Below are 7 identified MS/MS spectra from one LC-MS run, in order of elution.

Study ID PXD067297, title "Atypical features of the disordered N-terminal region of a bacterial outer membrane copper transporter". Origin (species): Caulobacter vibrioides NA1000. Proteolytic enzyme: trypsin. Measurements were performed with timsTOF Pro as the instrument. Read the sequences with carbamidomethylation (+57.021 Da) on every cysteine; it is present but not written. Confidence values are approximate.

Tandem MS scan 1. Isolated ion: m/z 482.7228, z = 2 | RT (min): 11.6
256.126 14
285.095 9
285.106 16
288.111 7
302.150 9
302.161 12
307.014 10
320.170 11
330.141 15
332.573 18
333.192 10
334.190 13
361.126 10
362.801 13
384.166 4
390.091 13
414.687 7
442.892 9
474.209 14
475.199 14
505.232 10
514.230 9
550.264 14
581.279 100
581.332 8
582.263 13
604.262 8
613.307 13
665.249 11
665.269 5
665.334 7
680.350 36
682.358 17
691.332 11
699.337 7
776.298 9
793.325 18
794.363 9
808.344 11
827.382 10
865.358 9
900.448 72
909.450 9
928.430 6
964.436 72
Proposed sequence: HM[Oxidation]VPHGDR [90%]
Theoretical neutral mass: 963.4345 Da
Species: Caulobacter vibrioides
Neutral mass: 963.431 Da
Peak labels:
581.279,y5
964.436,p
680.350,y6
285.106,b2
330.141,y3-NH3
474.209,p-NH3^2
334.190,internal VPH
320.170,b3-CH4SO
827.382,y7
384.166,b3

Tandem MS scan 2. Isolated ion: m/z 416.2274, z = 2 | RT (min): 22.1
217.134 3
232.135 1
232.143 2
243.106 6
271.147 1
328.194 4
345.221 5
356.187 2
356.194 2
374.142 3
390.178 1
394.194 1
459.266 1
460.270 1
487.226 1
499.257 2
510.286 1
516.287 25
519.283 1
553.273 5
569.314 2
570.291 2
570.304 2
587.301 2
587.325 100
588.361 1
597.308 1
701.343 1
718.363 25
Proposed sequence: LMAGNLGR [99%]
Theoretical neutral mass: 830.4433 Da
Species: Caulobacter vibrioides
Neutral mass: 830.440 Da
Peak labels:
587.325,y6
516.287,y5
718.363,y7
243.106,internal AGN
345.221,y3
328.194,y3-NH3
217.134,a2
570.304,y6-NH3
499.257,y5-NH3
232.143,y2
356.194,internal AGNL
701.343,y7-NH3
459.266,y4
487.226,b5

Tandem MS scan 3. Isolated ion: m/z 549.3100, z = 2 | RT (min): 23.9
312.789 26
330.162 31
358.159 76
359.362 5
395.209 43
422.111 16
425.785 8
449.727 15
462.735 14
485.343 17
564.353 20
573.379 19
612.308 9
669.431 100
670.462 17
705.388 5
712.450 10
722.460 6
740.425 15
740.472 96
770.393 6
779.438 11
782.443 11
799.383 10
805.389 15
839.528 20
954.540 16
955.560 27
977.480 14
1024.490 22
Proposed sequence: [Acetyl]-TDVAPSPLKK [90%]
Theoretical neutral mass: 1096.6128 Da
Species: Caulobacter vibrioides
Neutral mass: 1096.605 Da
Peak labels:
669.431,y6
740.472,y7
358.159,b3
330.162,a3
839.528,y8
485.343,y4
722.460,y7-H2O

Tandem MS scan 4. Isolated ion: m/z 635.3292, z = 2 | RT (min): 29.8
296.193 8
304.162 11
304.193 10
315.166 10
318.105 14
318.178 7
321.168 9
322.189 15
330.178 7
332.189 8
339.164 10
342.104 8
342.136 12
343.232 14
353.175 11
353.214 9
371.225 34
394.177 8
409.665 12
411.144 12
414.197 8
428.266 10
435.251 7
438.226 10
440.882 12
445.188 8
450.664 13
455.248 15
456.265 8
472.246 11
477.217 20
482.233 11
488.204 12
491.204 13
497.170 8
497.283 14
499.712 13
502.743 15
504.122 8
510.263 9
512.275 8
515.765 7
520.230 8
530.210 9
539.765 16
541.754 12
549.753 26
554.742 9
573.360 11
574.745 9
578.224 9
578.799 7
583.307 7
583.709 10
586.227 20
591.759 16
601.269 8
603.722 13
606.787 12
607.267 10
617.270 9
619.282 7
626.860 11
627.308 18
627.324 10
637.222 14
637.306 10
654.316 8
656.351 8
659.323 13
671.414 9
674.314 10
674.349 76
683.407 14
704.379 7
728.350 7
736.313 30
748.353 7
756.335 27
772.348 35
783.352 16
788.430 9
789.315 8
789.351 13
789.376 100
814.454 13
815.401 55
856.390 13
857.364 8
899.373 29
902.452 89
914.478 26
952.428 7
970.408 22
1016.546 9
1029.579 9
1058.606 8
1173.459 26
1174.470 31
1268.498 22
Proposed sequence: LGANVGYLGYSR [90%]
Theoretical neutral mass: 1268.6513 Da
Species: Caulobacter vibrioides
Neutral mass: 1268.644 Da
Peak labels:
815.401,y7
914.478,y8
482.233,y4
339.164,b4-NH3
788.430,b8
512.275,b6
578.799,y11^2

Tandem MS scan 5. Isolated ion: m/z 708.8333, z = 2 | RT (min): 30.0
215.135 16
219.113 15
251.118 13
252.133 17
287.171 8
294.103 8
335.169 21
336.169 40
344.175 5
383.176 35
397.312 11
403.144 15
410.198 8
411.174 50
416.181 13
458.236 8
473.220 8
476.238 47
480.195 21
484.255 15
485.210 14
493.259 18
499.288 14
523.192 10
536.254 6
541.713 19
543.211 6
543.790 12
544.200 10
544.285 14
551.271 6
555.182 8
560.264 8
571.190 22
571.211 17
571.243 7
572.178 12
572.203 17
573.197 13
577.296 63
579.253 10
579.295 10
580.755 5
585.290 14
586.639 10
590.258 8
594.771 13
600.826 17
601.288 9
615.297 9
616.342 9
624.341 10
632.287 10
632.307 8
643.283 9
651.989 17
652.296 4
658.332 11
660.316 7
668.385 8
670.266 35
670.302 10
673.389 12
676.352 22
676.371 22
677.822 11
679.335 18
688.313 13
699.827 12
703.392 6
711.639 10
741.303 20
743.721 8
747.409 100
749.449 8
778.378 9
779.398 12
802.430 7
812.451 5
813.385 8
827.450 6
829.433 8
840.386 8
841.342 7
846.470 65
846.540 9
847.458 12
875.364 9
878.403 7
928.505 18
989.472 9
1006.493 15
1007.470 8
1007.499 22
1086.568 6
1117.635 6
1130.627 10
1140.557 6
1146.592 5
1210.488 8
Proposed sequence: [Gln->pyro-Glu]-QPAMCVAVTGTNGK [90%]
Theoretical neutral mass: 1415.6537 Da
Species: Caulobacter vibrioides
Neutral mass: 1415.652 Da
Peak labels:
747.409,y8
846.470,y9
577.296,y6
411.174,b4
476.238,y5
383.176,a4
670.266,b6
571.190,b5
676.371,y7
741.303,b7
252.133,a3
1006.493,y10
699.827,p-H2O^2
989.472,y10-NH3
458.236,y5-H2O
560.264,y6-NH3
840.386,b8
829.433,y9-NH3
543.211,a5

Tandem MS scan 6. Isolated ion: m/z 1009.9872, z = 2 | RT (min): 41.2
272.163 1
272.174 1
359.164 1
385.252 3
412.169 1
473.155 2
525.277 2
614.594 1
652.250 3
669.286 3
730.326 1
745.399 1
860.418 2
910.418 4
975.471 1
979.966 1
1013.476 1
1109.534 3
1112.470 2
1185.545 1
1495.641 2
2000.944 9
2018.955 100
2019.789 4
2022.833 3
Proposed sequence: QDGGDPVQLSNYTCVIPR [90%]
Theoretical neutral mass: 2017.9527 Da
Species: Caulobacter vibrioides
Neutral mass: 2017.960 Da
Peak labels:
2018.955,p
910.418,b9
385.252,y3
669.286,b7
652.250,b7-NH3
1109.534,y9
473.155,b5
745.399,y6
272.174,y2

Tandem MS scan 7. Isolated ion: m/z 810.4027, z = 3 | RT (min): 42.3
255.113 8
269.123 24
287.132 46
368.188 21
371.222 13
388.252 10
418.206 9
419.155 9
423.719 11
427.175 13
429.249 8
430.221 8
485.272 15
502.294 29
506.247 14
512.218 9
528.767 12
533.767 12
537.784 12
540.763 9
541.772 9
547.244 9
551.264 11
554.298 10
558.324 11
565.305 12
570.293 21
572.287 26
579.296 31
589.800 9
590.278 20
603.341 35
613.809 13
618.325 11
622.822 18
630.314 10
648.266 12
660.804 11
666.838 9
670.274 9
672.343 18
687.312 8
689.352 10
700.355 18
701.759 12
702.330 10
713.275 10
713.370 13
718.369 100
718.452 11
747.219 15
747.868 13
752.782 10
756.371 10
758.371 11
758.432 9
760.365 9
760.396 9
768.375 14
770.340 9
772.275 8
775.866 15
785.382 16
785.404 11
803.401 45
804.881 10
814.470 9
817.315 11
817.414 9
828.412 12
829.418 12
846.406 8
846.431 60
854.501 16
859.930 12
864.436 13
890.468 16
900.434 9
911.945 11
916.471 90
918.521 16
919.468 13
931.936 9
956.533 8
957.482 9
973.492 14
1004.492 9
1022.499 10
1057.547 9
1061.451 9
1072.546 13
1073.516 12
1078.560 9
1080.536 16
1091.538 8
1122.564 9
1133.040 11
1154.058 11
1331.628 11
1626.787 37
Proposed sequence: NATVGFNVIGTTSSYAQDTNQLK [99%]
Theoretical neutral mass: 2428.1870 Da
Neutral mass: 2428.186 Da
Peak labels:
718.369,y6
916.471,b9
846.431,y7
287.132,b3
803.401,b8
1626.787,y15
603.341,y5
502.294,y4
572.287,b6-H2O
269.123,b3-H2O
368.188,b4-H2O
700.355,y6-H2O
1080.536,y9
485.272,y4-NH3
973.492,b10
371.222,y3-NH3
829.418,y7-NH3
828.412,y7-H2O
423.719,y7^2
785.404,b8-H2O
1331.628,b14-H2O
911.945,y17-NH3^2
804.881,y15-H2O^2
388.252,y3
1022.499,y19^2
418.206,internal VGFN
1122.564,y21^2
540.763,y9^2
900.434,y8-NH3
1057.547,b11-NH3
687.312,b7-NH3